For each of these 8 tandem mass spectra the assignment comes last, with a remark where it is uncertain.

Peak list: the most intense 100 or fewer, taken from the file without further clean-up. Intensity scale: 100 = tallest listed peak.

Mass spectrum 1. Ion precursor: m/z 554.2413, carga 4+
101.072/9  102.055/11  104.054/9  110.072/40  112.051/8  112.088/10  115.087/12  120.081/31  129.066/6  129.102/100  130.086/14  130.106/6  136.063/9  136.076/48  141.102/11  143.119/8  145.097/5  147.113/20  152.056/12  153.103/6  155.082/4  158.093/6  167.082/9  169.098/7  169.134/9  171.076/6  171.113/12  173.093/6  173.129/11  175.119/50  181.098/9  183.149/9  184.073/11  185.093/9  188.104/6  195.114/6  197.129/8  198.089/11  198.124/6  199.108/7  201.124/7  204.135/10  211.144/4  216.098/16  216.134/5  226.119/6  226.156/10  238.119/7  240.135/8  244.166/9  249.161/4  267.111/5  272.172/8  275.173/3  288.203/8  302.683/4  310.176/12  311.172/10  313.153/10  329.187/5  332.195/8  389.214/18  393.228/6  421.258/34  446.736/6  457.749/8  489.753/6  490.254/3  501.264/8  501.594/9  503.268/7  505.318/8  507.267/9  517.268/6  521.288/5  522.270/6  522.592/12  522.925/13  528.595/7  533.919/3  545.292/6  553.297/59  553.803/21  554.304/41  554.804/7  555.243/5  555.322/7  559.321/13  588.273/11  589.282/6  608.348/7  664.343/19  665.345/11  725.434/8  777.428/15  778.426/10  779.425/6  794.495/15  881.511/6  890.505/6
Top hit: EHDESEEEKVQY(ph)AGLGGAGK picked at isotope +1
ID confidence: 0.50
Not ruled out: EHDES(ph)EEEKVQYAGLGGAGK picked at isotope +1 (0.40)
The fragments leave the site open.
Annotated peaks, assuming the first: 147.113 = y1 +K; 204.135 = y2 +G; 275.173 = y3 +A; 332.195 = y4 +G; 389.214 = y5 +G; 195.114 = y5^2+; 559.321 = y7 +GL; 267.111 = b2 +EH; 129.102 = y1-H2O; 130.086 = y1-NH3; 102.055 = a1; 101.072 = immonium Q; 110.072 = immonium H; 136.076 = immonium Y; 130.106 = y1-H2O isotope

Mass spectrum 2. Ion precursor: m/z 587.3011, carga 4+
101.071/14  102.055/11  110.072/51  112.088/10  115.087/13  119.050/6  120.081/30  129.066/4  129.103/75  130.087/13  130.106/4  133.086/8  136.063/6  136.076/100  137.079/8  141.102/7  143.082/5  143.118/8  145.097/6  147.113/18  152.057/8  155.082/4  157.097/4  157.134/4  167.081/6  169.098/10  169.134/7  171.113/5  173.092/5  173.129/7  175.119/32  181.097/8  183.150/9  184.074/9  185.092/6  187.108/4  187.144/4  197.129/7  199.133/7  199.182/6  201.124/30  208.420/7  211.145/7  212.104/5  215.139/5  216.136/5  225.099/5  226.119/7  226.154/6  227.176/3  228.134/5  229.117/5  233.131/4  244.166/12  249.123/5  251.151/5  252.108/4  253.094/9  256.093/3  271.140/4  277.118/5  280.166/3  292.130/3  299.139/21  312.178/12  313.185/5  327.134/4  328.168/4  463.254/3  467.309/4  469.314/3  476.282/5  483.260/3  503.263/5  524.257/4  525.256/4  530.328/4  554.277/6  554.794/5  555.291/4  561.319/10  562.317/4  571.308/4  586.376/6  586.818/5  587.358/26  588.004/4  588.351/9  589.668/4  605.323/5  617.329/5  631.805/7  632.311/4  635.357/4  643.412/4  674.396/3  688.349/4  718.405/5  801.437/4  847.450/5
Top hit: YYQSLKPLLS(ph)PQELENSKK picked at isotope +1
ID confidence: 0.75
Not ruled out: YYQS(ph)LKPLLSPQELENSKK picked at isotope +1 (0.10); none of these (0.15)
The fragments leave the site open.
Annotated peaks, assuming the first: 147.113 = y1 +K; 476.282 = y4 +NSK; 605.323 = y5 +E; 718.405 = y6 +L; 847.450 = y7 +E; 327.134 = b2 +YY; 129.103 = y1-H2O; 130.087 = y1-NH3; 299.139 = a2; 101.071 = immonium Q; 102.055 = immonium E; 136.076 = immonium Y; 130.106 = y1-H2O isotope; 137.079 = immonium Y isotope

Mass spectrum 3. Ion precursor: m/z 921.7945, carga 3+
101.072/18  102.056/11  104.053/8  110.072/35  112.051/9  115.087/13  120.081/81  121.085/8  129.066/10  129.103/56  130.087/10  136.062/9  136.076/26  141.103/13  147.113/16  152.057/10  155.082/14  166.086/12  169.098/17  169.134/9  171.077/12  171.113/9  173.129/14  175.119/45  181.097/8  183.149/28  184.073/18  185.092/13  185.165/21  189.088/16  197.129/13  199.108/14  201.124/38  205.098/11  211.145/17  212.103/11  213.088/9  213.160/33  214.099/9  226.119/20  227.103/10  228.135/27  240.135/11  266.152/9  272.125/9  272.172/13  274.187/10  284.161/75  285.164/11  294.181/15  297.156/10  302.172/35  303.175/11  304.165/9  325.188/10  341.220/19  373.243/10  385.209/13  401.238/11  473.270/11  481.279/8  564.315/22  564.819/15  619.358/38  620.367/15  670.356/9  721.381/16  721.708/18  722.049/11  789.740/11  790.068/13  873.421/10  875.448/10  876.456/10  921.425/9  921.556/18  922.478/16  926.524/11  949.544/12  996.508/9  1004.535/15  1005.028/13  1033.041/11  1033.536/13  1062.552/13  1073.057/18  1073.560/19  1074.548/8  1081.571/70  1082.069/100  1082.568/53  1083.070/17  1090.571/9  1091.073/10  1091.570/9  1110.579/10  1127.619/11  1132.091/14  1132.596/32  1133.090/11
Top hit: TSLVTPGPPGRFPS(ph)PQPNKFSQSVR picked at isotope +2
ID confidence: 0.60
Not ruled out: TSLVTPGPPGRFPSPQPNKFS(ph)QSVR picked at isotope +2 (0.15); TSLVTPGPPGRFPSPQPNKFSQS(ph)VR picked at isotope +2 (0.10)
The fragments leave the site open.
Annotated peaks, assuming the first: 175.119 = y1 +R; 274.187 = y2 +V; 1062.552 = y9; 189.088 = b2 +TS; 302.172 = b3 +L; 401.238 = b4 +V; 1004.535 = y18-H3PO4^2+; 1033.041 = y19-H3PO4^2+; 1081.571 = y20-H3PO4^2+; 1132.091 = y21-H3PO4^2+; 171.077 = b2-H2O; 284.161 = b3-H2O; 373.243 = a4; 101.072 = immonium Q; 120.081 = immonium F; 121.085 = immonium F isotope; 285.164 = b3-H2O isotope; 303.175 = b3 isotope; 1005.028 = y18-H3PO4^2+ isotope; 1033.536 = y19-H3PO4^2+ isotope; 1082.069 = y20-H3PO4^2+ isotope; 1082.568 = y20-H3PO4^2+ 2nd isotope; 1083.070 = y20-H3PO4^2+ 3rd isotope; 1132.596 = y21-H3PO4^2+ isotope; 1133.090 = y21-H3PO4^2+ 2nd isotope

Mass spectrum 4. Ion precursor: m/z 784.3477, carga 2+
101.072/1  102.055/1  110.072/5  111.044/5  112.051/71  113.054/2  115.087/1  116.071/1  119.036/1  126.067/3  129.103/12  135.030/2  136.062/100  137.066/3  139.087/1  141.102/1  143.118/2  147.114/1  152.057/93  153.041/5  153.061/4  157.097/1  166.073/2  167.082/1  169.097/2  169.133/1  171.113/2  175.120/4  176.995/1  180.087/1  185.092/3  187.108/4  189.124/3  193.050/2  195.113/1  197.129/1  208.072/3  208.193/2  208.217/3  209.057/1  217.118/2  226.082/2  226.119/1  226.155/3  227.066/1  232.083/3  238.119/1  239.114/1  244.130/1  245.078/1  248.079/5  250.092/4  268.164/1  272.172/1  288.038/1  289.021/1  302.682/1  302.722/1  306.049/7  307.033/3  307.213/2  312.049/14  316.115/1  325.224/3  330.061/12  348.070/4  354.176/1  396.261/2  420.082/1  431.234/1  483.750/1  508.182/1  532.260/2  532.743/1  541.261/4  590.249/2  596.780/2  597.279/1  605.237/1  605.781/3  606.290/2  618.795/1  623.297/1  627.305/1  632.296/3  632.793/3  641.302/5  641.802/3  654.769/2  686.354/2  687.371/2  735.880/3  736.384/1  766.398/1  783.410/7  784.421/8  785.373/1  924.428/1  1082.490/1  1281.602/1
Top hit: KPVAKEES(ph)DDEAVA
ID confidence: 0.90
Not ruled out: none in contention
Modified residues: phosphorylation on S8
Calculated monoisotopic mass: 1566.6814 Da
Explained intensity: 8%
Annotated peaks: 189.124 = y2 +VA; 226.155 = b2 +KP; 325.224 = b3 +V; 396.261 = b4 +A; 532.743 = b9^2+; 590.249 = b10^2+ +D; 654.769 = b11^2+ +E; 171.113 = y2-H2O; 307.213 = b3-H2O; 483.750 = b9-H3PO4^2+; 541.261 = b10-H3PO4^2+; 605.781 = b11-H3PO4^2+; 1281.602 = b12-H3PO4; 641.302 = b12-H3PO4^2+; 102.055 = immonium E; 641.802 = b12-H3PO4^2+ isotope

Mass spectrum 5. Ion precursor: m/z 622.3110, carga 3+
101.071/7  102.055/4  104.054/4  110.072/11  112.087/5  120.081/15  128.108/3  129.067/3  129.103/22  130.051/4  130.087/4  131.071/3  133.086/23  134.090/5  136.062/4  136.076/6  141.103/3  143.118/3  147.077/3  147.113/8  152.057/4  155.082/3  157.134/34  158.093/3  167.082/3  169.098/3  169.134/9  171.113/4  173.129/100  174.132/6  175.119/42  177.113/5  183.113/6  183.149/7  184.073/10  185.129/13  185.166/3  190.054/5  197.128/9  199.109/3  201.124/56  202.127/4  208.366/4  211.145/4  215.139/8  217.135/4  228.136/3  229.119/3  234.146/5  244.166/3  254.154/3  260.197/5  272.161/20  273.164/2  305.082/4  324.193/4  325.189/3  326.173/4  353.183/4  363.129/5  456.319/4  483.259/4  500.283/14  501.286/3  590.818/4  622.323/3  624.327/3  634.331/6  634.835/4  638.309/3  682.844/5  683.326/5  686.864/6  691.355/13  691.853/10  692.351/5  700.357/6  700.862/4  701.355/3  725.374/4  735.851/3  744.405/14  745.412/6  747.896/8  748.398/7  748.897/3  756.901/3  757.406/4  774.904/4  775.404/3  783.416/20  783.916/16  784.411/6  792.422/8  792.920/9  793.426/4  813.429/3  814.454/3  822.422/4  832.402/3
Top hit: SLALNSGGPRS(ph)PFPIDR picked at isotope +1
ID confidence: 0.80
Not ruled out: SLALNS(ph)GGPRSPFPIDR picked at isotope +1 (0.15)
The fragments leave the site open.
Annotated peaks, assuming the first: 175.119 = y1 +R; 500.283 = y4 +PID; 744.405 = y6 +PF; 683.326 = y12^2+; 832.402 = y15^2+ +ALN; 201.124 = b2 +SL; 272.161 = b3 +A; 700.357 = b8; 158.093 = y1-NH3; 483.259 = y4-NH3; 813.429 = y7-H3PO4; 590.818 = y11-H3PO4^2+; 634.331 = y12-H3PO4^2+; 691.355 = y13-H3PO4^2+; 747.896 = y14-H3PO4^2+; 783.416 = y15-H3PO4^2+; 183.113 = b2-H2O; 173.129 = a2; 244.166 = a3; 155.082 = int. GP; 157.134 = int. LA-CO; 183.149 = int. PI-CO; 185.129 = int. LA; 211.145 = int. PI; 228.136 = int. LN; 229.119 = int. ID; 326.173 = int. PID; 112.087 = immonium R-NH3; 120.081 = immonium F; 174.132 = a2 isotope; 202.127 = b2 isotope; 273.164 = b3 isotope; 501.286 = y4 isotope; 634.835 = y12-H3PO4^2+ isotope; 691.853 = y13-H3PO4^2+ isotope; 692.351 = y13-H3PO4^2+ 2nd isotope; 701.355 = b8 isotope; 745.412 = y6 isotope; 748.398 = y14-H3PO4^2+ isotope; 748.897 = y14-H3PO4^2+ 2nd isotope; 783.916 = y15-H3PO4^2+ isotope; 784.411 = y15-H3PO4^2+ 2nd isotope

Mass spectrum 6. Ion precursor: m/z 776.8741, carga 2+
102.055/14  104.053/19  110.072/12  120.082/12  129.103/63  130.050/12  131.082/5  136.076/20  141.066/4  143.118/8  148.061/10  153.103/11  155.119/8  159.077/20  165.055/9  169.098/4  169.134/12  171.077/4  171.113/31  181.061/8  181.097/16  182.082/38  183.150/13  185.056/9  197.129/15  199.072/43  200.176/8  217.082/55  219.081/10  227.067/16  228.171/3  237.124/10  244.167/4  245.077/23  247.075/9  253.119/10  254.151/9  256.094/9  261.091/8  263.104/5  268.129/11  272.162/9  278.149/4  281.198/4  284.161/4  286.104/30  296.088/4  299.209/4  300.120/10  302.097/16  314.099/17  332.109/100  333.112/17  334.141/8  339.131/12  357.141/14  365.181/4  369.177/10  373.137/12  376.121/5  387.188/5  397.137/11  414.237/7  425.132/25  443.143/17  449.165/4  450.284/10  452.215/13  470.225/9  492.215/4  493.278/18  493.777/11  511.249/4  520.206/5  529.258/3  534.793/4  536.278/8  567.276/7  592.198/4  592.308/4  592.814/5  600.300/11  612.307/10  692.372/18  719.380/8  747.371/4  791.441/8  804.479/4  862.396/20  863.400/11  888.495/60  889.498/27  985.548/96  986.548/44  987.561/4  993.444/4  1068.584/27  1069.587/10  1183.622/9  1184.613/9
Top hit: LGTDT(ph)PPVRPVSAY
ID confidence: 0.99
Not ruled out: none in contention
Modified residues: phosphorylation on T5
Calculated monoisotopic mass: 1551.7334 Da
Explained intensity: 37%
Annotated peaks: 182.082 = y1 +Y; 253.119 = y2 +A; 536.278 = y5 +PVS; 692.372 = y6 +R; 791.441 = y7 +V; 888.495 = y8 +P; 985.548 = y9 +P; 493.278 = y9^2+; 171.113 = b2 +LG; 272.162 = b3 +T; 387.188 = b4 +D; 1068.584 = y10-H3PO4; 534.793 = y10-H3PO4^2+; 1183.622 = y11-H3PO4; 592.308 = y11-H3PO4^2+; 153.103 = b2-H2O; 254.151 = b3-H2O; 369.177 = b4-H2O; 470.225 = b5-H3PO4; 567.276 = b6-H3PO4; 143.118 = a2; 244.167 = a3; 284.161 = int. PVS; 450.284 = int. PPVR; 136.076 = immonium Y; 493.777 = y9^2+ isotope; 592.814 = y11-H3PO4^2+ isotope; 889.498 = y8 isotope; 986.548 = y9 isotope; 1069.587 = y10-H3PO4 isotope

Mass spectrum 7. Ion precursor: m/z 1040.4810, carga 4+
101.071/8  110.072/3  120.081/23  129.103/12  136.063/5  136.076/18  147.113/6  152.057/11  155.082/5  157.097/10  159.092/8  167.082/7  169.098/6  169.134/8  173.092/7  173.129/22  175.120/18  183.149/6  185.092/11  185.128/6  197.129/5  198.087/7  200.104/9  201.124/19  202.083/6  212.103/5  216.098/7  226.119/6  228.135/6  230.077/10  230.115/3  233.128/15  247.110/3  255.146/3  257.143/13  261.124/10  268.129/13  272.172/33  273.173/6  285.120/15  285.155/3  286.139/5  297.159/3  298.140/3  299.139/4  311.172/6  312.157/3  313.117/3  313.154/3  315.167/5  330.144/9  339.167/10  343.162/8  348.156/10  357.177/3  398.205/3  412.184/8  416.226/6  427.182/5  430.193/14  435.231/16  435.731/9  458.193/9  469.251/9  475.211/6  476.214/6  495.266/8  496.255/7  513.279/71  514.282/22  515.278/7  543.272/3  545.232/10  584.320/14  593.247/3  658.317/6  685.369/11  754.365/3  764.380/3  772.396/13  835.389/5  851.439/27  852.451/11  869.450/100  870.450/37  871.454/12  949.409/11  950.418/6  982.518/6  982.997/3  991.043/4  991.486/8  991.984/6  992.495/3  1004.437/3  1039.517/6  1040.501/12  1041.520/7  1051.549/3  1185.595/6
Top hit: SLNDLDGGIGGFGFTGQHNPIAYNS(ph)PYSQSIPSTAPGSPR picked at isotope +2
ID confidence: 0.30
Not ruled out: SLNDLDGGIGGFGFTGQHNPIAYNSPYSQS(ph)IPSTAPGSPR picked at isotope +2 (0.25); SLNDLDGGIGGFGFTGQHNPIAYNSPYS(ph)QSIPSTAPGSPR picked at isotope +2 (0.10); SLNDLDGGIGGFGFTGQHNPIAYN(deam)SPYSQS(ph)IPSTAPGSPR picked at isotope +1 (0.05); none of these (0.30)
Annotated peaks, assuming the first: 175.120 = y1 +R; 272.172 = y2 +P; 416.226 = y4 +GS; 513.279 = y5 +P; 257.143 = y5^2+; 584.320 = y6 +A; 685.369 = y7 +T; 772.396 = y8 +S; 869.450 = y9 +P; 435.231 = y9^2+; 201.124 = b2 +SL; 315.167 = b3 +N; 430.193 = b4 +D; 543.272 = b5 +L; 255.146 = y2-NH3; 200.104 = y4-NH3^2+; 495.266 = y5-H2O; 496.255 = y5-NH3; 851.439 = y9-H2O; 1051.549 = y11-H2O; 764.380 = y15-NH3^2+; 297.159 = b3-H2O; 298.140 = b3-NH3; 412.184 = b4-H2O; 173.129 = a2; 155.082 = int. PG; 157.097 = int. PS-CO; 167.082 = int. PS-H2O; 169.098 = int. AP; 173.092 = int. TA; 185.092 = int. PS; 185.128 = int. IA; 198.087 = int. SQ-H2O; 202.083 = int. ND-CO; 212.103 = int. NP; 216.098 = int. SQ; 226.119 = int. APG; 228.135 = int. LN; 230.077 = int. ND; 233.128 = int. PY-CO; 261.124 = int. PY; 285.155 = int. GGIG; 286.139 = int. LDG; 313.154 = int. APGS; 330.144 = int. PYS-H2O; 339.167 = int. PGSP; 343.162 = int. LND; 348.156 = int. PYS; 357.177 = int. PSTA; 476.214 = int. PYSQ; 101.071 = immonium Q; 110.072 = immonium H; 120.081 = immonium F; 136.076 = immonium Y; 273.173 = y2 isotope; 435.731 = y9^2+ isotope; 514.282 = y5 isotope; 870.450 = y9 isotope; 871.454 = y9 2nd isotope

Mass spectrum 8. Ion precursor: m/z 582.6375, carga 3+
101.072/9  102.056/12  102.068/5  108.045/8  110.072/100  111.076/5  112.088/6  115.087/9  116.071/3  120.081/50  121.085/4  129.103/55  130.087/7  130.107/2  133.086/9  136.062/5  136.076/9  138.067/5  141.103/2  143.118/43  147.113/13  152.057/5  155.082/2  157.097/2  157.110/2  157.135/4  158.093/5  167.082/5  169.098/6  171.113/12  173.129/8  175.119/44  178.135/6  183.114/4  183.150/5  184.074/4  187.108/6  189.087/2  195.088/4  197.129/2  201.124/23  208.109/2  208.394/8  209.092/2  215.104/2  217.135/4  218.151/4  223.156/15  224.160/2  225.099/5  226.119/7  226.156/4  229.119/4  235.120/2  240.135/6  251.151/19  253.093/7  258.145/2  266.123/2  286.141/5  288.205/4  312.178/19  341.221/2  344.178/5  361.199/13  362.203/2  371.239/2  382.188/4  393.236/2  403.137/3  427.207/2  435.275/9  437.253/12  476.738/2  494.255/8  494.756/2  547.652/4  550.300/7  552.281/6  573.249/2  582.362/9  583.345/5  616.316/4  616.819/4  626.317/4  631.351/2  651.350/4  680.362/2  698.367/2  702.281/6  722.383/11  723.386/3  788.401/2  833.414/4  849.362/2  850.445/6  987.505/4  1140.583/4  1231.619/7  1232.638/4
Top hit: AVSEKPFHQAVDYVR
ID confidence: 0.99
Not ruled out: none in contention
Modified residues: none
Calculated monoisotopic mass: 1744.8897 Da
Explained intensity: 51%
Annotated peaks: 175.119 = y1 +R; 437.253 = y3 +YV; 552.281 = y4 +D; 651.350 = y5 +V; 722.383 = y6 +A; 850.445 = y7 +Q; 987.505 = y8 +H; 494.255 = y8^2+; 1231.619 = y10 +PF; 616.316 = y10^2+; 680.362 = y11^2+ +K; 788.401 = y13^2+ +SE; 171.113 = b2 +AV; 258.145 = b3 +S; 157.110 = y1-H2O; 158.093 = y1-NH3; 833.414 = y7-NH3; 240.135 = b3-H2O; 143.118 = a2; 169.098 = int. VS-H2O; 187.108 = int. VS; 215.104 = int. VD; 226.156 = int. KP; 266.123 = int. HQ; 286.141 = int. AVD; 382.188 = int. PFH; 101.072 = immonium Q; 102.056 = immonium E; 110.072 = immonium H; 112.088 = immonium R-NH3; 120.081 = immonium F; 136.076 = immonium Y; 111.076 = immonium H isotope; 121.085 = immonium F isotope; 494.756 = y8^2+ isotope; 616.819 = y10^2+ isotope; 723.386 = y6 isotope

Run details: Organism of origin: Neurospora crassa. Digestion: trypsin. The mass spectrometer used for acquisition was Q Exactive.